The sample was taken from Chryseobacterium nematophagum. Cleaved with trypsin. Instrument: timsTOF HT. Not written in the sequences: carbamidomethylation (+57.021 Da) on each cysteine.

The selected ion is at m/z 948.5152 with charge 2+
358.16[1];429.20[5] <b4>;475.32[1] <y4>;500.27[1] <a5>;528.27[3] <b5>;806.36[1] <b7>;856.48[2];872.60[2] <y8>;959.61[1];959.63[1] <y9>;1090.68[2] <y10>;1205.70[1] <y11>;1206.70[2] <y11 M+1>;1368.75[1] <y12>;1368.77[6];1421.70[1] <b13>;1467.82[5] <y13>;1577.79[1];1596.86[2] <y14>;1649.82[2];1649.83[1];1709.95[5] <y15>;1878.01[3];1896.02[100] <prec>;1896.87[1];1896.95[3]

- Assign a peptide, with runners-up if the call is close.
  1) ADIEVYDMSGKLVISKK (0.99)

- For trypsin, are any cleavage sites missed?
  Uncut after K11 and K16; total 2.

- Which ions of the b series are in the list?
  b4, b5, b7 and b13.

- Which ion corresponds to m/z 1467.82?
  Identity of m/z 1467.82: y13 - the last 13 residues (VYDMSGKLVISKK), charge 1+.

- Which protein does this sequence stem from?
  T9SS C-terminal target domain-containing protein (D1631_00675, A0A3M7TED3), residues 601 to 617; it is shared, with other genes numbering 1.